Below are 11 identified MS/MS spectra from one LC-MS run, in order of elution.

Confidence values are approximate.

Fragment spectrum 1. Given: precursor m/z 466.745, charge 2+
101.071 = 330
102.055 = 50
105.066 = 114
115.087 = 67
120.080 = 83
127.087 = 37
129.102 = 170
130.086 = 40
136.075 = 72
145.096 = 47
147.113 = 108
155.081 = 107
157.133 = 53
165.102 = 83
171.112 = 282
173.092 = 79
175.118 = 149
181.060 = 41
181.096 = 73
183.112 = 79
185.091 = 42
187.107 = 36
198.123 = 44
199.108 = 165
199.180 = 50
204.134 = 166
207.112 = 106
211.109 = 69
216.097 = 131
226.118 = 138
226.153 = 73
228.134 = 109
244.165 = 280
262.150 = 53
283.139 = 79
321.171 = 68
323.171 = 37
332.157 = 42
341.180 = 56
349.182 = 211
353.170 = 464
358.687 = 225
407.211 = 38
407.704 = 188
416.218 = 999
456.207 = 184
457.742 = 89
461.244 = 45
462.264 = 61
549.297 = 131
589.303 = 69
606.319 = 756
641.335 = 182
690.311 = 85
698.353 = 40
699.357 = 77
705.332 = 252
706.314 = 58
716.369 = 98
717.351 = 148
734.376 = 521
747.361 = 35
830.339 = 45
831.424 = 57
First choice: TPQGSISSR, probability 99%
Stretches of unproven order: none
Labelled peaks: 101.071 is imm Q; 171.112 is a2; 175.118 is y1; 181.096 is b2-H2O; 198.123 is PQ-CO internal; 199.108 is b2; 226.118 is PQ internal; 262.150 is y2; 283.139 is PQG internal; 332.157 is y3-NH3; 349.182 is y3; 358.687 is y7-H2O^2; 407.211 is y8-H2O^2; 407.704 is y8-NH3^2; 416.218 is y8^2; 457.742 is p-H2O^2; 462.264 is y4; 549.297 is y5; 606.319 is y6; 716.369 is y7-H2O; 717.351 is y7-NH3; 734.376 is y7; 831.424 is y8

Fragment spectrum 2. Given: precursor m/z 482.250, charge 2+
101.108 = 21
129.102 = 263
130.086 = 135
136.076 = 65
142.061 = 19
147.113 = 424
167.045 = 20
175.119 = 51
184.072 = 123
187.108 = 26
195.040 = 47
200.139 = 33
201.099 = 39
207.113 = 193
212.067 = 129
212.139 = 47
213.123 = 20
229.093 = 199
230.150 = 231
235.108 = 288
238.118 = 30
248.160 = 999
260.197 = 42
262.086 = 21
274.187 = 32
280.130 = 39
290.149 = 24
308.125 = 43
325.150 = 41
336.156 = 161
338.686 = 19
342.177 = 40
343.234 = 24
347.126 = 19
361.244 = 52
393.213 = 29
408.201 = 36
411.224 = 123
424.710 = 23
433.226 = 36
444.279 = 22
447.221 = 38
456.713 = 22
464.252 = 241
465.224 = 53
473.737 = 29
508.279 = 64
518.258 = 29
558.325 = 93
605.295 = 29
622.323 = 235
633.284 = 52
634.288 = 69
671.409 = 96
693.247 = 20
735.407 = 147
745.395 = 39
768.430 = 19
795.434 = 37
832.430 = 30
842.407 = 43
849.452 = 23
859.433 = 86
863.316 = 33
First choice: NNLNM(+15.99)TLK, probability 99%
Stretches of unproven order: none
Labelled peaks: 101.108 is imm K; 129.102 is y1-H2O; 130.086 is y1-NH3; 147.113 is y1; 201.099 is a2; 212.067 is b2-NH3; 229.093 is b2; 260.197 is y2; 325.150 is b3-NH3; 342.177 is b3; 343.234 is y3-H2O; 361.244 is y3; 444.279 is y4-CH4SO; 473.737 is p-NH3^2; 508.279 is y4; 558.325 is y5-CH4SO; 605.295 is y5-NH3; 622.323 is y5; 671.409 is y6-CH4SO; 735.407 is y6; 832.430 is y7-NH3; 849.452 is y7

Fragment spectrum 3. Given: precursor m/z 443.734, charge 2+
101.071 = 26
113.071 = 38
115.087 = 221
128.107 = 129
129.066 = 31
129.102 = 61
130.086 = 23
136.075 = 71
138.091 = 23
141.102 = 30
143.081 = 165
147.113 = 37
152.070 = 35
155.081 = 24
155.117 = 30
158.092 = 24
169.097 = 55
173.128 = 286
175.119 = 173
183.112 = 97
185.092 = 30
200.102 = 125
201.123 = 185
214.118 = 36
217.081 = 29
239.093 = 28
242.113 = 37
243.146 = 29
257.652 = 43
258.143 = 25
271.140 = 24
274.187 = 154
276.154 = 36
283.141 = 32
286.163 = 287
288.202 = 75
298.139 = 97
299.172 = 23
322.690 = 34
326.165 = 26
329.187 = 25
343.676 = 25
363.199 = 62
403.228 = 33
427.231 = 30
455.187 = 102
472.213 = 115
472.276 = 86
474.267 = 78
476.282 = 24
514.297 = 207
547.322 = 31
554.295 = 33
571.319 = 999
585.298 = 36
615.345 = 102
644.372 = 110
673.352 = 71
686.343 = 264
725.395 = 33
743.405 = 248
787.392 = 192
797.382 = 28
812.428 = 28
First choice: VTDPAEVR, probability 99%
Protein: FAD-binding domain-containing protein (AXG93_291s1230, A0A176VHK1)
Position in protein: 326-333
Stretches of unproven order: none
Labelled peaks: 141.102 is PA-CO internal; 158.092 is y1-NH3; 169.097 is PA internal; 173.128 is a2; 175.119 is y1; 183.112 is b2-H2O; 201.123 is b2; 217.081 is TD internal; 274.187 is y2; 286.163 is y5^2; 298.139 is b3-H2O; 343.676 is y6^2; 403.228 is y3; 474.267 is y4; 554.295 is y5-NH3; 571.319 is y5; 686.343 is y6; 787.392 is y7

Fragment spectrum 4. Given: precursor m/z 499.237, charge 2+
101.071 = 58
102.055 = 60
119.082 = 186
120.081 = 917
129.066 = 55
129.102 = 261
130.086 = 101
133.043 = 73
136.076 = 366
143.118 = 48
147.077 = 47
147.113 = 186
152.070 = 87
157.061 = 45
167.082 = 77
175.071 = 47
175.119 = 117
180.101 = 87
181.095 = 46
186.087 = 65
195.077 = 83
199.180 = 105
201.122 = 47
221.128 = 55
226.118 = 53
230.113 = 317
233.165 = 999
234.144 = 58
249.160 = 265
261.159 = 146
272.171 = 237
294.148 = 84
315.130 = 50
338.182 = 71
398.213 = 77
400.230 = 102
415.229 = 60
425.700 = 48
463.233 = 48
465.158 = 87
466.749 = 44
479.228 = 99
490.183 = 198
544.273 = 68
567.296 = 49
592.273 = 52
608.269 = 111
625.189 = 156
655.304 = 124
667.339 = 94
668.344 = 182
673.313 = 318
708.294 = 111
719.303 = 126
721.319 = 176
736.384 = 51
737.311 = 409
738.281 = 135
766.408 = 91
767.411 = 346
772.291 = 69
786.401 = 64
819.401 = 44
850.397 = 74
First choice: FIEEGQM(+15.99)K, probability 99%
Protein: 3-isopropylmalate dehydratase (AXG93_773s1140, A0A176WCB1)
Position in protein: 139-146
Stretches of unproven order: G5-Q6
Labelled peaks: 101.071 is imm Q; 102.055 is imm E; 120.081 is imm F; 129.102 is y1-H2O; 130.086 is y1-NH3; 147.113 is y1; 233.165 is a2; 261.159 is b2; 294.148 is y2; 315.130 is EGQ internal; 415.229 is y4-CH4SO; 425.700 is y7^2; 479.228 is y4; 544.273 is y5-CH4SO; 608.269 is y5; 673.313 is y6-CH4SO; 719.303 is y6-H2O; 737.311 is y6; 786.401 is y7-CH4SO; 850.397 is y7

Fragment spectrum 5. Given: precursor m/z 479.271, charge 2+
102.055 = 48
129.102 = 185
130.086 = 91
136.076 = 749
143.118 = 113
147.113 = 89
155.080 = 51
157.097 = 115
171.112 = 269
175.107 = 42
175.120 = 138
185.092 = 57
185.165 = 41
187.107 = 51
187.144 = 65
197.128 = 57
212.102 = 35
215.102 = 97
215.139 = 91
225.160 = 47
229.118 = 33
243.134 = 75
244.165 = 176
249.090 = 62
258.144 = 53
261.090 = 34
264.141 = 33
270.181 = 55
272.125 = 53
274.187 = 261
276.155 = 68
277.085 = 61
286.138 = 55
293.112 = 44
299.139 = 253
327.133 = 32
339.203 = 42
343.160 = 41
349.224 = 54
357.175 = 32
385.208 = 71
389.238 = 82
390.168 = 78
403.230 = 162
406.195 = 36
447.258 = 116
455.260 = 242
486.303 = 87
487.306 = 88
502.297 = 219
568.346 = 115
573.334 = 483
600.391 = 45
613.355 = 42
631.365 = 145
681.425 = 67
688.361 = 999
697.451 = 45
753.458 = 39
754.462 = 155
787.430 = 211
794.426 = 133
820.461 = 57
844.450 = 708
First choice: LGVDAVEVR, probability 99%
Protein: glutaminase (AXG93_1617s1070, A0A176W7M0)
Position in protein: 22-30
Stretches of unproven order: none
Labelled peaks: 102.055 is imm E; 129.102 is GV-CO internal; 143.118 is a2; 157.097 is GV internal; 171.112 is b2; 175.120 is y1; 187.107 is VD-CO internal; 215.102 is VD internal; 229.118 is VE internal; 270.181 is b3; 272.125 is GVD internal; 274.187 is y2; 286.138 is VDA internal; 343.160 is GVDA internal; 385.208 is b4; 403.230 is y3; 502.297 is y4; 573.334 is y5; 688.361 is y6; 787.430 is y7; 844.450 is y8

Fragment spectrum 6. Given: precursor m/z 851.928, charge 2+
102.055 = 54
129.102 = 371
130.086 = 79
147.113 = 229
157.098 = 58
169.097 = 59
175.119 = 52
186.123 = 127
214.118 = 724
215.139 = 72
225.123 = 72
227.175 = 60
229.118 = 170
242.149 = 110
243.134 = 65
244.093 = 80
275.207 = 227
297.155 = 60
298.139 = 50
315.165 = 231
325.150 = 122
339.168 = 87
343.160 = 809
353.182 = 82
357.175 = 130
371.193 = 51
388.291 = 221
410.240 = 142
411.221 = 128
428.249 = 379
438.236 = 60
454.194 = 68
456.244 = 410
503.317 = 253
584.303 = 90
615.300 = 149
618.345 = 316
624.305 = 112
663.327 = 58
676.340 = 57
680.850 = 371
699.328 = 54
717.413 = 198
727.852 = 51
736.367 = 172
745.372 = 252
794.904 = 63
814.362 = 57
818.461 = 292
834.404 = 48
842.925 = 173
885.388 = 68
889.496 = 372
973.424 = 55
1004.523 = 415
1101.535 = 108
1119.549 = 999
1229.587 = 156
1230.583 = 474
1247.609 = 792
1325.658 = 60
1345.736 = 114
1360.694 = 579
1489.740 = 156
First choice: GGVELQDDATVDDLKK, probability 99%
Stretches of unproven order: none
Labelled peaks: 102.055 is imm E; 129.102 is y1-H2O; 130.086 is y1-NH3; 147.113 is y1; 157.098 is GV internal; 186.123 is a3; 214.118 is b3; 215.139 is EL-CO internal; 225.123 is EL-H2O internal; 229.118 is VE internal; 242.149 is LQ internal; 243.134 is EL internal; 244.093 is QD internal; 275.207 is y2; 315.165 is a4; 325.150 is b4-H2O; 343.160 is b4; 353.182 is ELQ-H2O internal; 357.175 is LQD internal; 371.193 is ELQ internal; 388.291 is y3; 428.249 is a5; 438.236 is b5-H2O; 456.244 is b5; 503.317 is y4; 584.303 is b6; 615.300 is y11-H2O^2; 618.345 is y5; 624.305 is y11^2; 680.850 is y12^2; 699.328 is b7; 717.413 is y6; 736.367 is y13-H2O^2; 745.372 is y13^2; 794.904 is y14^2; 814.362 is b8; 818.461 is y7; 842.925 is p-H2O^2; 885.388 is b9; 889.496 is y8; 1004.523 is y9; 1101.535 is y10-H2O; 1119.549 is y10; 1229.587 is y11-H2O; 1230.583 is y11-NH3; 1247.609 is y11; 1360.694 is y12; 1489.740 is y13

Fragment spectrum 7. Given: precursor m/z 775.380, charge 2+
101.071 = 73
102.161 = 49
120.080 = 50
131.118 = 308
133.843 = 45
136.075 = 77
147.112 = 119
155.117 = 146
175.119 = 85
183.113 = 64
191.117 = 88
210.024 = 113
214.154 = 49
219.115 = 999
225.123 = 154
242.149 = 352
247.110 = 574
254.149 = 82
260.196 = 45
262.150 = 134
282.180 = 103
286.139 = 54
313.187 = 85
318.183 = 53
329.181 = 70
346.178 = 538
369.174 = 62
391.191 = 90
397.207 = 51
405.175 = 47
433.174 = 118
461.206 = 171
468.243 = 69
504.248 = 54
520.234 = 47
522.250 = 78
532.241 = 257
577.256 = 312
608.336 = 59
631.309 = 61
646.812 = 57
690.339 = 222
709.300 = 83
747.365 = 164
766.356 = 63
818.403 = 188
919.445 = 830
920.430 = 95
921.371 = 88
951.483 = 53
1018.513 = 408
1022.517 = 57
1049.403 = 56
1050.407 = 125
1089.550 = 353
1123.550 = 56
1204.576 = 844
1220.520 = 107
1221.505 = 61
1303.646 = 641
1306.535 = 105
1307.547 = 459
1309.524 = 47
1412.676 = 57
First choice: M(+15.99)VVDAVTQLGEESR, probability 99%
Stretches of unproven order: M1-V2
Labelled peaks: 101.071 is imm Q; 175.119 is y1; 183.113 is b2-CH4SO; 214.154 is QL-CO internal; 219.115 is a2; 242.149 is QL internal; 247.110 is b2; 262.150 is y2; 282.180 is b3-CH4SO; 286.139 is VDA internal; 318.183 is a3; 329.181 is VTQ internal; 346.178 is b3; 391.191 is y3; 397.207 is b4-CH4SO; 461.206 is b4; 468.243 is b5-CH4SO; 504.248 is a5; 520.234 is y4; 532.241 is b5; 577.256 is y5; 631.309 is b6; 690.339 is y6; 818.403 is y7; 919.445 is y8; 1018.513 is y9; 1089.550 is y10; 1204.576 is y11; 1303.646 is y12

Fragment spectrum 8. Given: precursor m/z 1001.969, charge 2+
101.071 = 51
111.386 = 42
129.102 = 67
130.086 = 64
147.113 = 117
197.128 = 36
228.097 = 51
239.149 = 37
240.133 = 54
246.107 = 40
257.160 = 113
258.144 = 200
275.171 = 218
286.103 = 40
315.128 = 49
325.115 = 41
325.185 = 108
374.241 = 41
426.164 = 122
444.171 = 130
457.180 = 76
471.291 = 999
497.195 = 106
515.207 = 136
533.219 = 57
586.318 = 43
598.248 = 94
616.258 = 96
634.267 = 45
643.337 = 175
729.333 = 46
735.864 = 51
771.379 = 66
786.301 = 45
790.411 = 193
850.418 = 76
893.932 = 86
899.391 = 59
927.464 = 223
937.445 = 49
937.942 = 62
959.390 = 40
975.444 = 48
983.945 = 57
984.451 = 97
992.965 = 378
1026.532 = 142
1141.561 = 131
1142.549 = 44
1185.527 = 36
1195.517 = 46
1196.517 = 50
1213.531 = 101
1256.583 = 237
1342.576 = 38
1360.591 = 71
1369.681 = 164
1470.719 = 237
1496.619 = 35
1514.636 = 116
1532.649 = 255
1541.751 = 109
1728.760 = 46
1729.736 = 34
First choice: ESSGTATLDDVHFGDPVQK, probability 99%
Protein: Uncharacterized protein (AXG93_163s1290, A0A176VFC2)
Position in protein: 174-192
Stretches of unproven order: G4-T5
Labelled peaks: 101.071 is imm Q; 129.102 is y1-H2O; 130.086 is y1-NH3; 147.113 is y1; 197.128 is PV internal; 228.097 is SGT-H2O internal; 246.107 is SGT internal; 257.160 is y2-H2O; 258.144 is y2-NH3; 275.171 is y2; 286.103 is b3-H2O; 325.185 is PVQ internal; 374.241 is y3; 444.171 is b5-H2O; 457.180 is HFGD internal; 471.291 is y4; 515.207 is b6-H2O; 533.219 is b6; 586.318 is y5; 616.258 is b7-H2O; 634.267 is b7; 643.337 is y6; 729.333 is b8-H2O; 735.864 is y13^2; 771.379 is y14^2; 790.411 is y7; 850.418 is y16^2; 893.932 is y17^2; 927.464 is y8; 937.445 is y18^2; 937.942 is y18^2 isotope; 959.390 is b10-H2O; 992.965 is p-H2O^2; 1026.532 is y9; 1141.561 is y10; 1195.517 is b12-H2O; 1196.517 is b12-H2O isotope; 1213.531 is b12; 1256.583 is y11; 1342.576 is b13-H2O; 1360.591 is b13; 1369.681 is y12; 1470.719 is y13; 1514.636 is b15-H2O; 1532.649 is b15; 1541.751 is y14; 1728.760 is b17

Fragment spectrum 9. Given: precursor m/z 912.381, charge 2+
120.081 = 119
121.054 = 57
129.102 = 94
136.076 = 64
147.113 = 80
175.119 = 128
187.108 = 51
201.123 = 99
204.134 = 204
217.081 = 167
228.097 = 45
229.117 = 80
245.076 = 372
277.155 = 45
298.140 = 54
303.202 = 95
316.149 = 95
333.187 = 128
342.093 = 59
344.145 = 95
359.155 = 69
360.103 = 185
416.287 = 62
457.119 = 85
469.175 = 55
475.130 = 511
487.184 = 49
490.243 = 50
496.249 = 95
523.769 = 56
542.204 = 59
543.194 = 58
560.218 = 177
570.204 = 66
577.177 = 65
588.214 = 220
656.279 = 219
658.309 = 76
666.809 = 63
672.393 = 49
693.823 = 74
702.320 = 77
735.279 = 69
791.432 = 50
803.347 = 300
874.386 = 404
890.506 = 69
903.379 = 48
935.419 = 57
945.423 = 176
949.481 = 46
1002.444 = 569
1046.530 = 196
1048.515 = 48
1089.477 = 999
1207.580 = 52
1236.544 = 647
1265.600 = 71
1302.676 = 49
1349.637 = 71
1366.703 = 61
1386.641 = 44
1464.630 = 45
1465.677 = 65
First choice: DEDDLFSGAAFC(+57.02)YGTR, probability 99%
Protein: Carboxymethylenebutenolidase homolog (AXG93_1712s1090, A0A176W084)
Position in protein: 239-254
Stretches of unproven order: D1-E2, G14-T15
Labelled peaks: 120.081 is imm F; 136.076 is imm Y; 175.119 is y1; 201.123 is DL-CO internal; 217.081 is a2; 229.117 is DL internal; 245.076 is b2; 333.187 is y3; 342.093 is b3-H2O; 344.145 is DDL internal; 360.103 is b3; 457.119 is b4-H2O; 475.130 is b4; 496.249 is y4; 542.204 is AFC(+57.02)Y internal; 560.218 is a5; 570.204 is b5-H2O; 588.214 is b5; 656.279 is y5; 666.809 is y12-NH3^2; 735.279 is b6; 803.347 is y6; 874.386 is y7; 903.379 is p-H2O^2; 945.423 is y8; 1002.444 is y9; 1089.477 is y10; 1236.544 is y11; 1349.637 is y12

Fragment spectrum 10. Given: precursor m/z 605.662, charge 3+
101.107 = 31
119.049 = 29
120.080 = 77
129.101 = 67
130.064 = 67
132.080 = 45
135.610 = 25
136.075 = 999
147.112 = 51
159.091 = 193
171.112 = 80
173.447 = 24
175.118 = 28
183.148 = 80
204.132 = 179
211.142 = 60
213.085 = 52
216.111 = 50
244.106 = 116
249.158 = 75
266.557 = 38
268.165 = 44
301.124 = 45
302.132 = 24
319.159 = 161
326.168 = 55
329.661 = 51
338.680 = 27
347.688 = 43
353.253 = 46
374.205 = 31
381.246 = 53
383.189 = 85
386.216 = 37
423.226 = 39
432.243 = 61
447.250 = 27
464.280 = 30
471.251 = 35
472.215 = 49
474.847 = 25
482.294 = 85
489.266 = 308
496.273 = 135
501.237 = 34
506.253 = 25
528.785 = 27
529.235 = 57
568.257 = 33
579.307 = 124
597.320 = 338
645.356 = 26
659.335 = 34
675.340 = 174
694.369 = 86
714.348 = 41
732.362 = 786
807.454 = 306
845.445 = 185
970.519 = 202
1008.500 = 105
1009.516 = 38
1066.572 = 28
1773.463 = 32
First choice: DPIGITPLYIGWGLDGK, probability 99%
Stretches of unproven order: D1-P2
Labelled peaks: 101.107 is imm K; 129.101 is y1-H2O; 136.075 is imm Y; 147.112 is y1; 159.091 is imm W; 171.112 is IG internal; 183.148 is PI-CO internal; 204.132 is y2; 211.142 is PI internal; 213.085 is b2; 216.111 is GW-CO internal; 244.106 is GW internal; 268.165 is PIG internal; 301.124 is GWG internal; 302.132 is y3-NH3; 319.159 is y3; 326.168 is b3; 329.661 is y6-NH3^2; 374.205 is PLY internal; 381.246 is PIGI internal; 383.189 is b4; 423.226 is y8^2; 432.243 is y4; 471.251 is y5-H2O; 472.215 is WGLD internal; 482.294 is PIGIT internal; 489.266 is y5; 496.273 is b5; 579.307 is b6-H2O; 597.320 is b6; 675.340 is y6; 694.369 is b7; 714.348 is y7-H2O; 732.362 is y7; 807.454 is b8; 845.445 is y8; 970.519 is b9; 1008.500 is y9

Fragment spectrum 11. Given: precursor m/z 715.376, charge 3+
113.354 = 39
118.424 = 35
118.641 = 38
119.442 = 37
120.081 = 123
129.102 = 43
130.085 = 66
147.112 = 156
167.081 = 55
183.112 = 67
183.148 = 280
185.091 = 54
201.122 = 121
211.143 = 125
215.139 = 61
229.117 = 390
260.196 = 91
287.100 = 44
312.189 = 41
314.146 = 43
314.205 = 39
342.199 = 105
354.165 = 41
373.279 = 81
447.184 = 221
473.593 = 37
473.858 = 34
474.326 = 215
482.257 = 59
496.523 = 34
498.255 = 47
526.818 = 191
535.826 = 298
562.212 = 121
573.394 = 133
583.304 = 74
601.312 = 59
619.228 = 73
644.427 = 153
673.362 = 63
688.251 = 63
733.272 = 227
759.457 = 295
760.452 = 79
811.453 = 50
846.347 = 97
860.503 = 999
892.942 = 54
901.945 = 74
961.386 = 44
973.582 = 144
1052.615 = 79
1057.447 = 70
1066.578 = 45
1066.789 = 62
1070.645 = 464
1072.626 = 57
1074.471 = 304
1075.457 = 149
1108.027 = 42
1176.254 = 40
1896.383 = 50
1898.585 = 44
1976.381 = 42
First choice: LDLPSFDDGNPLTDAVTLLK, probability 99%
Protein: Cyclase (Mp_6g02310, A0AAF6BMP5)
Position in protein: 58-77
Stretches of unproven order: L1-D2, P4-N10
Labelled peaks: 120.081 is imm F; 129.102 is y1-H2O; 130.085 is y1-NH3; 147.112 is y1; 167.081 is PS-H2O internal; 183.148 is LP-CO internal; 185.091 is PS internal; 201.122 is a2; 211.143 is LP internal; 215.139 is LT internal; 229.117 is b2; 260.196 is y2; 312.189 is PLT internal; 314.205 is a3; 342.199 is b3; 373.279 is y3; 447.184 is PSFD internal; 474.326 is y4; 498.255 is PLTDA internal; 526.818 is y10-H2O^2; 535.826 is y10^2; 562.212 is PSFDD internal; 573.394 is y5; 619.228 is PSFDDG internal; 644.427 is y6; 759.457 is y7; 860.503 is y8; 892.942 is y17-H2O^2; 901.945 is y17^2; 973.582 is y9; 1052.615 is y10-H2O; 1057.447 is b10-NH3; 1070.645 is y10; 1074.471 is b10

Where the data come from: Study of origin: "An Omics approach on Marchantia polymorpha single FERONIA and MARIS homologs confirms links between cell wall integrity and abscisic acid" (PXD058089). The specimen is from Marchantia polymorpha. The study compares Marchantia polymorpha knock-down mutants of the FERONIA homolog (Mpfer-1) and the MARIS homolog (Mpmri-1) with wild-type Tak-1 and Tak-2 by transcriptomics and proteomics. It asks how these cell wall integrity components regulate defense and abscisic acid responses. Digestion of the proteins employed trypsin. Data were collected with HCD fragmentation on Q Exactive Plus.